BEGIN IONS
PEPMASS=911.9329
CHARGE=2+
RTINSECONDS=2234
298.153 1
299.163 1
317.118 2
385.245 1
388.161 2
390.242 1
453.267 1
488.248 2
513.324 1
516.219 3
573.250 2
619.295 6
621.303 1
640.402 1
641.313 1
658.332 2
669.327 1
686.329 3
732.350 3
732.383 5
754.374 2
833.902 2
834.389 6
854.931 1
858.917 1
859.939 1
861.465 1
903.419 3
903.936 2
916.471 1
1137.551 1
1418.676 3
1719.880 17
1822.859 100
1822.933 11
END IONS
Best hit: GVC(+57.02)AQGIEFEIDDNKK
Certainty: 90%
Modifications: carbamidomethylation on C3; Theoretical neutral mass: 1821.8567 Da; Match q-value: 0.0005; Order not fixed by the main ion series: G1-V2, C3-A4, E8-E10, D12-K16
Marked peaks: 1822.859 -> precursor, 619.295 -> y5, 732.383 -> y6, 903.419 -> precursor-NH3²⁺, 686.329 -> b7, 516.219 -> b5, 1418.676 -> y12-NH3, 833.902 -> y14²⁺, 573.250 -> b6, 388.161 -> b4, 658.332 -> a7, 1137.551 -> y9

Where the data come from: The digest was prepared with trypsin.